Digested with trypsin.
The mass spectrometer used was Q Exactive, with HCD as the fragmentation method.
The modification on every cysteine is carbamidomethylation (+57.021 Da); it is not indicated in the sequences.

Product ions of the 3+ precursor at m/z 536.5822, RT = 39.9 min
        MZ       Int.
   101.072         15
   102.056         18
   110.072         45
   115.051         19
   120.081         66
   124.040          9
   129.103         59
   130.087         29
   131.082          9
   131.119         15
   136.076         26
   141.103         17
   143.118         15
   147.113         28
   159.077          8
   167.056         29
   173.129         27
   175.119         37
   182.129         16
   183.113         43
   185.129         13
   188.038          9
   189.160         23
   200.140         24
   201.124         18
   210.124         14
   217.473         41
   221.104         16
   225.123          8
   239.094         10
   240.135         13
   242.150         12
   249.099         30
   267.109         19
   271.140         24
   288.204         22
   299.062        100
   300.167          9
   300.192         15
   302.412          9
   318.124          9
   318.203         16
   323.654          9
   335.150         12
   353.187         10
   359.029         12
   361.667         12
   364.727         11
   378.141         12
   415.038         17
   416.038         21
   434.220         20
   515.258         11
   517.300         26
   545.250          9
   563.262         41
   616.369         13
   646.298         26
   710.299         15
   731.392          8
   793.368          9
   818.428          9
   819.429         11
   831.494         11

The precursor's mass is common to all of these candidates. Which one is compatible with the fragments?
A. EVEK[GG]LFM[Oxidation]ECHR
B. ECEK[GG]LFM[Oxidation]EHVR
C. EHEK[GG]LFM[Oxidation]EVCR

Chosen: C (EHEK[GG]LFM[Oxidation]EVCR). Matched b and y fragment ions: 1 for A, 1 for B and 6 for C.

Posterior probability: 99%
Fragment ions: 102.056 [a1], 110.072 [immonium H], 120.081 [immonium F], 175.119 [y1], 249.099 [b2-H2O], 267.109 [b2], 318.124 [y2-NH3], 335.150 [y2], 378.141 [b3-H2O], 434.220 [y3], 545.250 [y4-H2O], 563.262 [y4], 646.298 [y5-CH4SO], 710.299 [y5], 793.368 [y6-CH4SO]